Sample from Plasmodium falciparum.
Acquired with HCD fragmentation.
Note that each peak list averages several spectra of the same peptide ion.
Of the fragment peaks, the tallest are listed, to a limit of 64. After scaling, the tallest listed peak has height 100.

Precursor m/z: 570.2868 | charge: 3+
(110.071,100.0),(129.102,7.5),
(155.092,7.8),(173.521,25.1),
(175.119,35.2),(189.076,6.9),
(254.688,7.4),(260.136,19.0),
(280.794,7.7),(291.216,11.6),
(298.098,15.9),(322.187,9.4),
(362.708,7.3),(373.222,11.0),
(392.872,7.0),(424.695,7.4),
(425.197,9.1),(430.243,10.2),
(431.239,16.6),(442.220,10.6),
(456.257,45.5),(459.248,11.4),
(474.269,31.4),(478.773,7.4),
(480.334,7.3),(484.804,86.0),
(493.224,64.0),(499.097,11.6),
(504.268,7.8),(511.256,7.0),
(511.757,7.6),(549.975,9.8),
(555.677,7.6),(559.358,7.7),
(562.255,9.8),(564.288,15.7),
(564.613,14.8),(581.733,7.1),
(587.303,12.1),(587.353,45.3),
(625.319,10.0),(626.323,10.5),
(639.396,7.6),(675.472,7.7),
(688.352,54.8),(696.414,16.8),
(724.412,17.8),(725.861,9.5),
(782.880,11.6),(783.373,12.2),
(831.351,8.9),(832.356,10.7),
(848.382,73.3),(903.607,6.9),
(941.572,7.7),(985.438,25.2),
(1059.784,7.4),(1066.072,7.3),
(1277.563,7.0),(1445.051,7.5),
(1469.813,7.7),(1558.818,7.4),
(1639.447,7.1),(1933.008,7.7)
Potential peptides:
* (+144.10)-DLTLHHC(+57.02)TQHFR [0.99]
Mods: an iTRAQ 4-plex tag on the N-terminus and carbamidomethylation on C7 | Chemical formula: C71[13C]3H113N24[15N]O20S | Matched intensity: 63% | Cleavages seen: 11 of 11 | Stretches of unproven order: none
Peaks accounted for: 110.071 (immonium H), 848.382 (y(6)+), 493.224 (y(7)++), 688.352 (y(5)+), 456.257 (b(3)-H2O+), 587.353 (b(4)+), 175.119 (y(1)+), 474.269 (b(3)+), 985.438 (y(7)+), 260.136 (b(1)+), 724.412 (b(5)+), 696.414 (a(5)+), 431.239 (b(6)++), 298.098 (int HC(+57.02)), 564.288 (p-H2O+++), 564.613 (p-NH3+++), 587.303 (y(4)+), 459.248 (y(3)+), 373.222 (b(2)+), 442.220 (y(3)-NH3+), 322.187 (y(2)+), 831.351 (y(6)-NH3+), 559.358 (a(4)+), 511.757 (b(7)++ M+1), 424.695 (y(6)++), 362.708 (b(5)++), 511.256 (b(7)++)